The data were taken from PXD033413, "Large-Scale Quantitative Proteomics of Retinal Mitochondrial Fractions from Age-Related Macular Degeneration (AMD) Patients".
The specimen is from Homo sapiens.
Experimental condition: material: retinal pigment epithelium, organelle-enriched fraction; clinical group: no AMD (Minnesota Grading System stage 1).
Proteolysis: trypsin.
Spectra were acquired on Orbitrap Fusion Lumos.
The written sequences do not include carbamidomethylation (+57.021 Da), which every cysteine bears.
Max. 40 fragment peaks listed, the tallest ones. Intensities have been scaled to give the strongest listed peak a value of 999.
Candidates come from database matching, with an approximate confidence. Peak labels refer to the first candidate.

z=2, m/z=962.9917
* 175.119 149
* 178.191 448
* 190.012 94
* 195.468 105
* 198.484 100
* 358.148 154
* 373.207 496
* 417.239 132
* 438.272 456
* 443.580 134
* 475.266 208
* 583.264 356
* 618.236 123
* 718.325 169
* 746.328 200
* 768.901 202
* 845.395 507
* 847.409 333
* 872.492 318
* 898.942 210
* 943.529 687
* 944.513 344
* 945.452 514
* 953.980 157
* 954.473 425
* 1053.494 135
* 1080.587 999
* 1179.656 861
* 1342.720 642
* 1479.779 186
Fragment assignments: 175.119 (y1 +R), 475.266 (y4 +ATQ), 872.492 (y8), 943.529 (y9 +A), 1080.587 (y10 +H), 1179.656 (y11 +V), 1342.720 (y12 +Y), 1479.779 (y13 +H), 768.901 (y14(2+) +G), 898.942 (y16(2+) +ME), 583.264 (b5), 746.328 (b6 +Y), 845.395 (b7 +V), 1053.494 (b9 +HA), 953.980 (prec-18(2+)), 954.473 (prec-17(2+)), 358.148 (int(GHY))
Suggested sequence: KMEGHYVHAGNIIATQR [99%]
Modified residues: none
Calculated monoisotopic mass: 1923.9737 Da
Matched intensity: 65%
Protein: Large ribosomal subunit protein bL27m (MRPL27, Q9P0M9)
Position in protein: 55-71
Taxon: Homo sapiens
Neutral mass: 1923.969 Da
Order taken from the database: M2-E3, G10-I13, A14-Q16